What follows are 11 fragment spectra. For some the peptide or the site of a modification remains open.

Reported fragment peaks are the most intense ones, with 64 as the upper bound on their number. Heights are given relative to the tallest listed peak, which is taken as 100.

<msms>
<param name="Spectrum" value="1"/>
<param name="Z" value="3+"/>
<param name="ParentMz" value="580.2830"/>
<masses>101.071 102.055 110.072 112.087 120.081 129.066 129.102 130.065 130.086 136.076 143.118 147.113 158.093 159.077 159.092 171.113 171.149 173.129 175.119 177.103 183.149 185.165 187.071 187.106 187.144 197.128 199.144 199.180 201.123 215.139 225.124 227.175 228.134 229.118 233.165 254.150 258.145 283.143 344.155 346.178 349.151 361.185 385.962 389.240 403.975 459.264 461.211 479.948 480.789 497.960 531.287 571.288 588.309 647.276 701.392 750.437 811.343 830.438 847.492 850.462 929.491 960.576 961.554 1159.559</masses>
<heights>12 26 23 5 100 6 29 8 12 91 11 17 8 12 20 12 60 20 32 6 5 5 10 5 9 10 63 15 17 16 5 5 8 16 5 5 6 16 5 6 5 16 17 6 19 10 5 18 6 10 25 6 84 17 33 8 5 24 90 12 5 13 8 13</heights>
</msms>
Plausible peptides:
* DAFQNAYVELGGLGER | 99%
Mods: none
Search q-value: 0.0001
Measured neutral mass: 1737.827 Da
Order not shown by the fragments: D1-A2, F3-A6, Y7-V8, G12-L13, G14-E15
Fragment ions: [(101.071, "immonium Q"), (102.055, "immonium E"), (112.087, "immonium R-NH3"), (120.081, "immonium F"), (136.076, "immonium Y"), (158.093, "y1-NH3"), (159.077, "a2"), (175.119, "y1"), (187.071, "b2"), (228.134, "LGG internal"), (344.155, "y3-NH3"), (349.151, "NAY internal"), (361.185, "y3"), (461.211, "AFQN internal"), (531.287, "y5"), (571.288, "y6-NH3"), (588.309, "y6"), (647.276, "b6"), (701.392, "y7"), (830.438, "y8")]

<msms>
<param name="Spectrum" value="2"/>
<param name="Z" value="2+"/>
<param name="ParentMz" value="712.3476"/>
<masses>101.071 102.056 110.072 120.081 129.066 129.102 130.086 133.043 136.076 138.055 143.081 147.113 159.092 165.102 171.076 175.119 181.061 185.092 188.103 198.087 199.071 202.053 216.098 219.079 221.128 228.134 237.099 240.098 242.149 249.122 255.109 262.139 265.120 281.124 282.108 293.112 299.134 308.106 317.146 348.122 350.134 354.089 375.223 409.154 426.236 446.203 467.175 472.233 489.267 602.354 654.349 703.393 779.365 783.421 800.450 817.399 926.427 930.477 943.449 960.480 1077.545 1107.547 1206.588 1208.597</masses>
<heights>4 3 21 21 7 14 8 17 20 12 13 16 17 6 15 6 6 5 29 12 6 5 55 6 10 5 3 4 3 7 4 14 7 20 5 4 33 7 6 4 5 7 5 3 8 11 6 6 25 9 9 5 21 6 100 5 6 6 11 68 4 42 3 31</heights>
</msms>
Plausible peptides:
* NTTFC[Carbamidomethyl]PTINLDK | 99%
Mods: carbamidomethylation on C5
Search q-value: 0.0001
Measured neutral mass: 1422.681 Da
Order not shown by the fragments: N1-T2
Fragment ions: [(120.081, "immonium F"), (129.102, "y1-H2O"), (130.086, "y1-NH3"), (133.043, "immonium C(cam)"), (147.113, "y1"), (188.103, "a2"), (198.087, "b2-H2O"), (199.071, "b2-NH3"), (216.098, "b2"), (221.128, "TF-CO internal"), (228.134, "IN internal"), (249.122, "TF internal"), (262.139, "y2"), (299.134, "b3-H2O"), (308.106, "FC[Carbamidomethyl] internal"), (317.146, "b3"), (375.223, "y3"), (409.154, "TFC[Carbamidomethyl] internal"), (426.236, "PTIN internal"), (446.203, "b4-H2O"), (489.267, "y4"), (602.354, "y5"), (654.349, "PTINLD internal"), (703.393, "y6"), (783.421, "y7-NH3"), (800.450, "y7"), (943.449, "y8-NH3"), (960.480, "y8"), (1107.547, "y9"), (1208.597, "y10")]

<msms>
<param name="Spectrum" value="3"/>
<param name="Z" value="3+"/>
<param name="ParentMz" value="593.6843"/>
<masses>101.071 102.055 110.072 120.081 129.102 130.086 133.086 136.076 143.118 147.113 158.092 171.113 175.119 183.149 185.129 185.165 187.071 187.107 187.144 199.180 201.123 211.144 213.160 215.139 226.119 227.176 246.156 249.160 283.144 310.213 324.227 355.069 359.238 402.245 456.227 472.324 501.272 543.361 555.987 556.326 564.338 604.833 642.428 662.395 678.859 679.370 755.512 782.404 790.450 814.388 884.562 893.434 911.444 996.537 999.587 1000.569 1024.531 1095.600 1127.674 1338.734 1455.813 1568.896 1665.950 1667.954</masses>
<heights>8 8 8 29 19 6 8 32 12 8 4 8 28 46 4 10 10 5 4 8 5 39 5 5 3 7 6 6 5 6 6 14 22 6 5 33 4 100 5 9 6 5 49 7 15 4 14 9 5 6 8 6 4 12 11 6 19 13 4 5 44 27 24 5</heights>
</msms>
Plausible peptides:
* LPIVNDKDELVAIIAR | 99%
Mods: none
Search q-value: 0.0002
Measured neutral mass: 1778.031 Da
Order not shown by the fragments: V4-D6
Fragment ions: [(102.055, "immonium E"), (143.118, "VA-CO internal"), (158.092, "y1-NH3"), (171.113, "VA internal"), (175.119, "y1"), (183.149, "a2"), (185.129, "AI internal"), (185.165, "IV-CO internal"), (199.180, "II-CO internal"), (211.144, "b2"), (213.160, "IV internal"), (227.176, "II internal"), (246.156, "y2"), (310.213, "PIV internal"), (324.227, "b3"), (359.238, "y3"), (472.324, "y4"), (543.361, "y5"), (555.987, "y15^3+"), (556.326, "y15^3+ iso1"), (564.338, "y10^2+"), (642.428, "y6"), (755.512, "y7"), (884.562, "y8"), (996.537, "a9"), (999.587, "y9"), (1024.531, "b9"), (1127.674, "y10"), (1338.734, "y12-H2O"), (1455.813, "y13"), (1568.896, "y14"), (1665.950, "y15")]

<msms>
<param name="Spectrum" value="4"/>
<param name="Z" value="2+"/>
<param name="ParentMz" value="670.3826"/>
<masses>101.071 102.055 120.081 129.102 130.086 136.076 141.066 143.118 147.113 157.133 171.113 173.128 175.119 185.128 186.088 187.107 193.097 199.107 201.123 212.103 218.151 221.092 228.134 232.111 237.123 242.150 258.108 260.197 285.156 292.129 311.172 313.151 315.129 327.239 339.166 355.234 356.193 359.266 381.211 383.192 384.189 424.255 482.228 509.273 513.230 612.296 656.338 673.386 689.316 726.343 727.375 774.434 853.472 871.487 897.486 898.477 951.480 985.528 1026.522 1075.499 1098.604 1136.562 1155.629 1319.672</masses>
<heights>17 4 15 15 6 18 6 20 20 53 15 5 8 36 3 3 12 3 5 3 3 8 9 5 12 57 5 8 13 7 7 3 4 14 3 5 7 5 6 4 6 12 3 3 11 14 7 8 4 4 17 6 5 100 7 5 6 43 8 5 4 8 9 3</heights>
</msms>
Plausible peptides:
* ALGLNPTNAEVLK | 99%
Mods: none
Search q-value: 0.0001
Measured neutral mass: 1338.751 Da
Order not shown by the fragments: A1-L2, N8-E10
Fragment ions: [(102.055, "immonium E"), (129.102, "y1-H2O"), (130.086, "y1-NH3"), (143.118, "LG-CO internal"), (147.113, "y1"), (157.133, "a2"), (171.113, "LG internal"), (185.128, "b2"), (186.088, "NA internal"), (199.107, "PT internal"), (212.103, "NP internal"), (228.134, "LN internal"), (242.150, "b3"), (260.197, "y2"), (285.156, "GLN internal"), (313.151, "NPT internal"), (315.129, "NAE internal"), (327.239, "a4"), (355.234, "b4"), (359.266, "y3"), (384.189, "PTNA internal"), (513.230, "PTNAE internal"), (612.296, "PTNAEV internal"), (673.386, "y6"), (774.434, "y7"), (853.472, "y8-H2O"), (871.487, "y8"), (985.528, "y9"), (1098.604, "y10"), (1155.629, "y11")]

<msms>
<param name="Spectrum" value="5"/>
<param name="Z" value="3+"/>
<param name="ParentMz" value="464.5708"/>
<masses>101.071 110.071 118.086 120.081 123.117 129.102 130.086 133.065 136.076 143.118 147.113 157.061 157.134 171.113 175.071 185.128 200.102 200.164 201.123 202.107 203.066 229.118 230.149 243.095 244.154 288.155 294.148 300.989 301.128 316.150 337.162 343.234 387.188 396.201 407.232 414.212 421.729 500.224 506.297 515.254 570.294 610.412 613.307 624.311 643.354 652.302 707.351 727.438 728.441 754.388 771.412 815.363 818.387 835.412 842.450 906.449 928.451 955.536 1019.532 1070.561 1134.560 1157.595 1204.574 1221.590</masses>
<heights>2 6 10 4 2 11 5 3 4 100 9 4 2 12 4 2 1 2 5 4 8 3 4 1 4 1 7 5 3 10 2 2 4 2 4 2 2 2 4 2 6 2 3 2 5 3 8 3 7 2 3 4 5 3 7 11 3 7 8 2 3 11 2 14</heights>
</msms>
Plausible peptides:
* GISDLAQHYLM[Oxidation]K | 99%
Mods: oxidation on M11
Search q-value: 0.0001
Measured neutral mass: 1390.691 Da
Order not shown by the fragments: G1-I2
Fragment ions: [(101.071, "immonium Q"), (110.071, "immonium H"), (129.102, "y1-H2O"), (130.086, "y1-NH3"), (136.076, "immonium Y"), (143.118, "a2"), (147.113, "y1"), (157.134, "LA-CO internal"), (171.113, "b2"), (175.071, "SD-CO internal"), (185.128, "LA internal"), (200.102, "AQ internal"), (201.123, "IS internal"), (203.066, "SD internal"), (229.118, "DL internal"), (230.149, "a3"), (294.148, "y2"), (301.128, "HY internal"), (316.150, "ISD internal"), (337.162, "AQH internal"), (343.234, "y3-CH4SO"), (387.188, "SDLA internal"), (407.232, "y3"), (414.212, "HYL internal"), (500.224, "AQHY internal"), (506.297, "y4-CH4SO"), (570.294, "y4"), (643.354, "y5-CH4SO"), (707.351, "y5"), (771.412, "y6-CH4SO"), (818.387, "y6-NH3"), (835.412, "y6"), (842.450, "y7-CH4SO"), (906.449, "y7"), (955.536, "y8-CH4SO"), (1019.532, "y8"), (1070.561, "y9-CH4SO"), (1134.560, "y9"), (1157.595, "y10-CH4SO"), (1204.574, "y10-NH3"), (1221.590, "y10")]

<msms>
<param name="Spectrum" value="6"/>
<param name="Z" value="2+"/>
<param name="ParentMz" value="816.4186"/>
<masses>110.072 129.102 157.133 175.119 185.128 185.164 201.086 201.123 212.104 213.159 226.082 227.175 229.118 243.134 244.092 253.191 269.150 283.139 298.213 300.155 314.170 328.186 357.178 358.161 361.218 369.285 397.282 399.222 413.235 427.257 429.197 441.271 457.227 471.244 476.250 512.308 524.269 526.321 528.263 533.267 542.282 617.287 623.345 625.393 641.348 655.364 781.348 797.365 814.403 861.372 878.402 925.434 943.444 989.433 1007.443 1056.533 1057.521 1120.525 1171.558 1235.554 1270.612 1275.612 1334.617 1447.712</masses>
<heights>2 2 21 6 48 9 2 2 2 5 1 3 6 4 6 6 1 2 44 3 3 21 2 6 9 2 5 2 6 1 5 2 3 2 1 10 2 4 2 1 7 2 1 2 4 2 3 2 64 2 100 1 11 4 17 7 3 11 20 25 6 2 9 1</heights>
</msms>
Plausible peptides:
* AILVDLEPGTM[Oxidation]DSVR | 98%
Mods: oxidation on M11
Measured neutral mass: 1630.823 Da
Order not shown by the fragments: A1-I2, G9-M11, S13-V14
Fragment ions: [(157.133, "a2"), (175.119, "y1"), (185.128, "b2"), (185.164, "LV-CO internal"), (201.123, "DL-CO internal"), (213.159, "LV internal"), (227.175, "IL internal"), (229.118, "DL internal"), (243.134, "LE internal"), (298.213, "b3"), (328.186, "LVD internal"), (358.161, "DLE internal"), (361.218, "y3"), (369.285, "a4"), (397.282, "b4"), (441.271, "ILVD internal"), (457.227, "VDLE internal"), (476.250, "y4"), (512.308, "b5"), (625.393, "b6"), (781.348, "y7"), (814.403, "y8-CH4SO"), (861.372, "y8-NH3"), (878.402, "y8"), (943.444, "y9-CH4SO"), (989.433, "y9-H2O"), (1007.443, "y9"), (1056.533, "y10-CH4SO"), (1120.525, "y10"), (1171.558, "y11-CH4SO"), (1235.554, "y11"), (1334.617, "y12"), (1447.712, "y13")]

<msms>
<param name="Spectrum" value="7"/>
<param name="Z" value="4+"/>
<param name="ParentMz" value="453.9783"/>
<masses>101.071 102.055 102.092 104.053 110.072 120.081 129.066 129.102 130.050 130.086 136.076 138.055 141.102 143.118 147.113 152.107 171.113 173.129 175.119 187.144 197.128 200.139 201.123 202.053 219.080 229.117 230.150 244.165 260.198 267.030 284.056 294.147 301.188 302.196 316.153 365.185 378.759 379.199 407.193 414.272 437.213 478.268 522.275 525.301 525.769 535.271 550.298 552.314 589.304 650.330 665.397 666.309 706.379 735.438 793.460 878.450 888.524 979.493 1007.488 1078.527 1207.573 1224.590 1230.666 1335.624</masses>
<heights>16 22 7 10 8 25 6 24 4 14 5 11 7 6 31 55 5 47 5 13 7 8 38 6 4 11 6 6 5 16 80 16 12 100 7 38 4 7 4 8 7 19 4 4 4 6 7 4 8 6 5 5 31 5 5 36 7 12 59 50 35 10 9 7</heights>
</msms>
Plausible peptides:
* DLQHRLDEAEQIAM[Oxidation]K | 99%
Mods: oxidation on M14
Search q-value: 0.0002
Measured neutral mass: 1811.884 Da
Order not shown by the fragments: D1-L2, Q3-R5, L6-D7
Fragment ions: [(101.071, "immonium Q"), (102.055, "immonium E"), (104.053, "immonium M"), (110.072, "immonium H"), (129.102, "y1-H2O"), (130.086, "y1-NH3"), (147.113, "y1"), (201.123, "a2"), (229.117, "b2"), (230.150, "y2-CH4SO"), (294.147, "y2"), (301.188, "y3-CH4SO"), (365.185, "y3"), (414.272, "y4-CH4SO"), (478.268, "y4"), (522.275, "HRLD internal"), (589.304, "y5-NH3"), (650.330, "b5"), (878.450, "b7"), (979.493, "a8"), (1007.488, "b8"), (1078.527, "b9"), (1207.573, "b10"), (1335.624, "b11")]

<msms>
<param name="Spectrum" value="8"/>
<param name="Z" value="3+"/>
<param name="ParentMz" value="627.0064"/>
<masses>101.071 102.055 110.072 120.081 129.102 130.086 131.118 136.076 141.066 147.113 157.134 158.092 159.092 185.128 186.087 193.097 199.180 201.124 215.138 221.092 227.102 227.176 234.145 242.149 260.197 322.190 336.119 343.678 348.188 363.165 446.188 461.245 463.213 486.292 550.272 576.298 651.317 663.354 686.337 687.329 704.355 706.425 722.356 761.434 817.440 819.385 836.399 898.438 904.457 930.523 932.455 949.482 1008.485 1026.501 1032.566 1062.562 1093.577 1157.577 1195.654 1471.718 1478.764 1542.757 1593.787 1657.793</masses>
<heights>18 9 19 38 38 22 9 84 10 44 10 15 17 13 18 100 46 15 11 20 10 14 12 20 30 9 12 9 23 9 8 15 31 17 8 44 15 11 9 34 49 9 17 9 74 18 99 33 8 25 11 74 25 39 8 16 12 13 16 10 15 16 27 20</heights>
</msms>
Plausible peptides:
* NATIHNANILLQIDNSK | 99%
Mods: none
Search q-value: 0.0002
Measured neutral mass: 1877.997 Da
Order not shown by the fragments: N1-A2, T3-N6
Fragment ions: [(101.071, "immonium Q"), (110.072, "immonium H"), (129.102, "y1-H2O"), (130.086, "y1-NH3"), (147.113, "y1"), (158.092, "a2"), (186.087, "b2"), (199.180, "IL-CO internal"), (215.138, "TI internal"), (227.176, "IL internal"), (234.145, "y2"), (242.149, "LQ internal"), (343.678, "y6-H2O^2+"), (348.188, "y3"), (446.188, "y4-NH3"), (463.213, "y4"), (576.298, "y5"), (651.317, "b6"), (663.354, "y12-NH3^2+"), (687.329, "y6-NH3"), (704.355, "y6"), (722.356, "b7"), (817.440, "y7"), (836.399, "b8"), (930.523, "y8"), (932.455, "b9-NH3"), (949.482, "b9"), (1062.562, "b10")]

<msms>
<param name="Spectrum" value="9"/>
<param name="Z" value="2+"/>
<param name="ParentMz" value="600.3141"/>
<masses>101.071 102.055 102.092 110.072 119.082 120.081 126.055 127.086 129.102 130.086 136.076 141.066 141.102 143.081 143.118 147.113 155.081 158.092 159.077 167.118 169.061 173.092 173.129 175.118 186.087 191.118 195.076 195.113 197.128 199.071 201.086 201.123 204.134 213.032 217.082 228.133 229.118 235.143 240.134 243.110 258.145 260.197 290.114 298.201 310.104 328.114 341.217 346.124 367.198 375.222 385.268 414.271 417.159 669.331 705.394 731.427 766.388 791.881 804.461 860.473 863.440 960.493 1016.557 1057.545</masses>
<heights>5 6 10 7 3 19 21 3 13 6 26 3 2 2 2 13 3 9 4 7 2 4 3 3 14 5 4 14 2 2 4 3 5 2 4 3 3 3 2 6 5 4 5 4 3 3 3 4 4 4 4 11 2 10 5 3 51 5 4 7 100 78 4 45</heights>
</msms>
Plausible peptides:
* AAPPPPPARYY | 99%
Mods: none
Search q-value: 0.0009
Measured neutral mass: 1198.614 Da
Order not shown by the fragments: P7-Y11
Fragment ions: [(136.076, "immonium Y"), (143.081, "b2"), (167.118, "PP-CO internal"), (195.113, "PP internal"), (240.134, "b3"), (669.331, "y5"), (766.388, "y6"), (863.440, "y7"), (960.493, "y8"), (1057.545, "y9")]

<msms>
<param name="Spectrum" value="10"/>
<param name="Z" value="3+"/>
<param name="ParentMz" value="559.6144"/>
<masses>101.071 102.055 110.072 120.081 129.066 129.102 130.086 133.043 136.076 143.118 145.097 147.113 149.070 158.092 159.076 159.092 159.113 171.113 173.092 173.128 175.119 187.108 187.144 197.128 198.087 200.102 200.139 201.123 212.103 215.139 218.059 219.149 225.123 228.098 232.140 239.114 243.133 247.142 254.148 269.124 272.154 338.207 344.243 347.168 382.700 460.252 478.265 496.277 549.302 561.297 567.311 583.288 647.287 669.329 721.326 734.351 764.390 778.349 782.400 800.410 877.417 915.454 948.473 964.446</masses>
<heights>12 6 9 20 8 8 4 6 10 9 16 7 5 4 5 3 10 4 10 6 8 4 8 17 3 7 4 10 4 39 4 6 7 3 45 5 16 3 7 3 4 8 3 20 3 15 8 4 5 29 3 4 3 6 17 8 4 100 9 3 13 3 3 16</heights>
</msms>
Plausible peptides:
* EILGTAQSVGC[Carbamidomethyl]TIDGR | 99%
Mods: carbamidomethylation on C11
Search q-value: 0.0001
Measured neutral mass: 1675.821 Da
Order not shown by the fragments: E1-I2, L3-Q7
Fragment ions: [(101.071, "immonium Q"), (102.055, "a1"), (133.043, "immonium C(cam)"), (143.118, "LG-CO internal"), (145.097, "TA-CO internal"), (158.092, "y1-NH3"), (159.076, "GT internal"), (159.113, "SV-CO internal"), (171.113, "LG internal"), (173.092, "TA internal"), (175.119, "y1"), (187.108, "SV internal"), (200.102, "AQ internal"), (215.139, "a2"), (218.059, "GC[Carbamidomethyl] internal"), (225.123, "b2-H2O"), (232.140, "y2"), (243.133, "b2"), (338.207, "b3-H2O"), (347.168, "y3"), (460.252, "y4"), (496.277, "b5-H2O"), (561.297, "y5"), (567.311, "b6-H2O"), (721.326, "y6"), (778.349, "y7"), (782.400, "b8-H2O"), (800.410, "b8"), (877.417, "y8"), (964.446, "y9")]

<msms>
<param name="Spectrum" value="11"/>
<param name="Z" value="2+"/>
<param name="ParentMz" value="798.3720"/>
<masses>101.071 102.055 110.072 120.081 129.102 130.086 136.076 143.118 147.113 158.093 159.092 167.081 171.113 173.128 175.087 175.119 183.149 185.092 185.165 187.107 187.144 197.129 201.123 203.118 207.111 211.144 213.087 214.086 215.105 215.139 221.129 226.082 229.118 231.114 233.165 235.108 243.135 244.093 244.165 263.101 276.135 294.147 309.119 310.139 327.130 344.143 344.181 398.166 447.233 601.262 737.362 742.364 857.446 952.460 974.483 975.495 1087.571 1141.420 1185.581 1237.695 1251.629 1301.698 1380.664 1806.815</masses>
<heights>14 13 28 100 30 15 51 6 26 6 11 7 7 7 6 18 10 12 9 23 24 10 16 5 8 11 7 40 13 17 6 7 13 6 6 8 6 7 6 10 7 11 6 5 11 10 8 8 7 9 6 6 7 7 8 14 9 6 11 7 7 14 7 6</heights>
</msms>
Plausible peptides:
* ENTAYFQFFSDVK | 75%
* anything else | 25%
Measured neutral mass: 1594.729 Da
Fragment ions: [(101.071, "immonium Q"), (102.055, "a1"), (120.081, "immonium F"), (129.102, "y1-H2O"), (130.086, "y1-NH3"), (136.076, "immonium Y"), (147.113, "y1"), (226.082, "b2-H2O"), (244.093, "b2"), (327.130, "b3-H2O"), (344.181, "y3-NH3"), (398.166, "b4-H2O"), (742.364, "y6"), (1251.629, "y10")]

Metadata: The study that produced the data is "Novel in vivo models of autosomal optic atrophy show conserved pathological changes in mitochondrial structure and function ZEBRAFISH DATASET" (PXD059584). In terms of species, the sample is from Danio rerio. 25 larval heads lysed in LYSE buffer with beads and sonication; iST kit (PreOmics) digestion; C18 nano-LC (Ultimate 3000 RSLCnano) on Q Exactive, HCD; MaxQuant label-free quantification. Cleaved with trypsin. Note that the instrument was Q Exactive. Where isotope peaks gave a fragment's charge, it was converted to its singly charged m/z.